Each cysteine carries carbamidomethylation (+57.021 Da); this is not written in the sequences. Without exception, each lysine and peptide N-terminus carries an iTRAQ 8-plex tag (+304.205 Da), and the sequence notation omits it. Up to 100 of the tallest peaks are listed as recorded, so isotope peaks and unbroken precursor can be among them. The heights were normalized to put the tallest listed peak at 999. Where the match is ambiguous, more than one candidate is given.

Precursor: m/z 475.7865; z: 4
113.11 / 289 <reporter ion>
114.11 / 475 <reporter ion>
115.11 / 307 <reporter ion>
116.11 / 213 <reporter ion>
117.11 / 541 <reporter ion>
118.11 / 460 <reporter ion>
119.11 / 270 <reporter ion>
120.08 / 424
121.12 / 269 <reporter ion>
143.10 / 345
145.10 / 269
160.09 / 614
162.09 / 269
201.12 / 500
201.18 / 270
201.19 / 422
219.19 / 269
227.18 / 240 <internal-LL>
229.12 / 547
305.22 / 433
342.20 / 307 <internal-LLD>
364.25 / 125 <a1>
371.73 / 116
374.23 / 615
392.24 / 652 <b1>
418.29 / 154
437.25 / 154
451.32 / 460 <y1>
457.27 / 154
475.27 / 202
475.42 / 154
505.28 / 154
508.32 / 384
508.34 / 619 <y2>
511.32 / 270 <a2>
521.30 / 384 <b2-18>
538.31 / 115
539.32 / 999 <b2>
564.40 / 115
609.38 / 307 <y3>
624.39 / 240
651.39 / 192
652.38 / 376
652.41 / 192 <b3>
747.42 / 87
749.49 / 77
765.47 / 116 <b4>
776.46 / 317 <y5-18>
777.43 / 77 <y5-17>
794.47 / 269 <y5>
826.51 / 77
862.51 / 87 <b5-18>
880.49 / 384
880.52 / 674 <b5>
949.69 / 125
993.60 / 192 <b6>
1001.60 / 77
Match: SFLLDLLNATGK - 99%
Modified residues: only the fixed ones | Error: -6.4 ppm | Share of listed intensity explained: 52% | Cleavages seen: 10 of 11 | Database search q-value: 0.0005 | Measured neutral mass: 1899.117 Da | Stretches of unproven order: N8-A9

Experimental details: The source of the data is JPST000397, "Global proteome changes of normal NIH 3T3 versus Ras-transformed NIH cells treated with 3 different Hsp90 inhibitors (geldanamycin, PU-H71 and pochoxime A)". Taxonomy: Mus musculus. Sample details: material: cultured fibroblast cells; time: 24 h treatment; medium: DMEM with 10% fetal bovine serum; mixed in run: normal NIH-3T3 and Ras-transformed NIH-3T3 cells treated with vehicle (DMSO), geldanamycin, PU-H71 or pochoxime A. Enzymatic digestion was performed using trypsin. Run on TripleTOF 5600.